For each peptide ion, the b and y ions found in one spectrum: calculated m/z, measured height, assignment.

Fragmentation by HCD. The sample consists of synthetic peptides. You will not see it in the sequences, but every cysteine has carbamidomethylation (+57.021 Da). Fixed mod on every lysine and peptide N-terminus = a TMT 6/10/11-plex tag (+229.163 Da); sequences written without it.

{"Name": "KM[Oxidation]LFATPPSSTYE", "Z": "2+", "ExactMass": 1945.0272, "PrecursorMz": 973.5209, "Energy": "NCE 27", "mz": [311.124, 412.171, 583.854, 587.428, 632.380, 683.288, 724.423, 734.464, 767.939, 780.341, 818.463, 847.548, 881.389, 899.994, 994.616, 1065.653, 1166.701], "i": [0.080, 0.010, 0.280, 0.040, 0.020, 0.050, 0.100, 0.010, 0.110, 1.000, 0.190, 0.020, 0.070, 0.100, 0.040, 0.100, 0.350], "assignment": ["y2", "y3", "b6²⁺", "b1", "b7²⁺", "y6", "b9²⁺", "b2", "b10²⁺", "y7", "b11²⁺", "b3", "y8", "b12²⁺", "b4", "b5", "b6"]}

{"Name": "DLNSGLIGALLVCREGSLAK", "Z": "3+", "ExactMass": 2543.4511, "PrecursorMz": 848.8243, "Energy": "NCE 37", "mz": [345.197, 376.276, 447.313, 458.281, 495.301, 560.397, 572.324, 575.316, 624.850, 647.429, 659.356, 681.392, 704.450, 716.378, 737.934, 801.964, 829.462, 833.493, 856.490, 858.506, 915.048, 921.011, 942.546, 943.558, 987.074, 999.567, 1044.096, 1049.580, 1070.604, 1085.099, 1100.638, 1149.625, 1183.688, 1296.772], "i": [1.000, 0.615, 0.385, 0.385, 0.077, 0.154, 0.385, 0.077, 0.077, 0.077, 0.154, 0.077, 0.385, 0.385, 0.077, 0.385, 0.769, 0.308, 0.154, 0.308, 0.077, 0.077, 0.231, 0.308, 0.231, 0.154, 0.308, 0.077, 0.231, 0.154, 0.385, 0.154, 0.154, 0.077], "assignment": ["b1", "y1", "y2", "b2", "y7²⁺", "y3", "b3", "y8²⁺", "y9²⁺", "y4", "b4", "y10²⁺", "y5", "b5", "y11²⁺", "y13²⁺", "b6", "y6", "b14²⁺", "y14²⁺", "y15²⁺", "b15²⁺", "b7", "y16²⁺", "y17²⁺", "b8", "y18²⁺", "b18²⁺", "b9", "b19²⁺", "y19²⁺", "y8", "b10", "b11"]}

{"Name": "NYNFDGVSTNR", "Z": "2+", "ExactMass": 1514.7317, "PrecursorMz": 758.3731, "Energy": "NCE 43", "mz": [175.119, 289.162, 344.213, 390.210, 477.242, 507.276, 621.319, 633.331, 768.388, 883.415, 940.436], "i": [0.590, 0.090, 0.510, 0.090, 0.120, 0.230, 0.390, 1.000, 0.120, 0.350, 0.320], "assignment": ["y1", "y2", "b1", "y3", "y4", "b2", "b3", "y6", "b4", "b5", "b6"]}